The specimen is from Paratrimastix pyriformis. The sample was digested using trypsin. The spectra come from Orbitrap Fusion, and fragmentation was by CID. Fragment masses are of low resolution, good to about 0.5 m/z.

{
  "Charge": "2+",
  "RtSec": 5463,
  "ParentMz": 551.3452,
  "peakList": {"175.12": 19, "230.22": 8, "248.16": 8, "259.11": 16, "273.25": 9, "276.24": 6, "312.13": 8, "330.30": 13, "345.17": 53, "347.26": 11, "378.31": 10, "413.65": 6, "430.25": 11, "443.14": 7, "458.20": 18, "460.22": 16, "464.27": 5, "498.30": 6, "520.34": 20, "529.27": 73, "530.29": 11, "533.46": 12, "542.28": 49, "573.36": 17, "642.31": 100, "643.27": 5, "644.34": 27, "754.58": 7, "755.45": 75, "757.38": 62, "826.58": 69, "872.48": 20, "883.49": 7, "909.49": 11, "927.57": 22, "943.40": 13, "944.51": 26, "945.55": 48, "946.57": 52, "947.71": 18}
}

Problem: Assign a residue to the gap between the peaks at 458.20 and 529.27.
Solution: Taking the difference yields 71.07, in agreement with alanine (A), residue mass 71.04.

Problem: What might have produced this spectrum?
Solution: [+229.1629]-DLALIATR
Conf.: firm, 99%

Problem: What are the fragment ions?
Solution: b4 at 642.31; b5 at 755.45; b3 at 529.27; b6 at 826.58; y7 at 757.38; b1 at 345.17; p-H2O^2 at 542.28; y6 at 644.34; b7 at 927.57; y1 at 175.12; b2 at 458.20; y5 at 573.36; y2-NH3 at 259.11; y4 at 460.22; b7-H2O at 909.49; b3 iso1 at 530.29; y3 at 347.26; a2 at 430.25; y4-NH3 at 443.14; y2 at 276.24; b4 iso1 at 643.27

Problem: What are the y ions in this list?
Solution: y1, y2, y3, y4, y5, y6 and y7.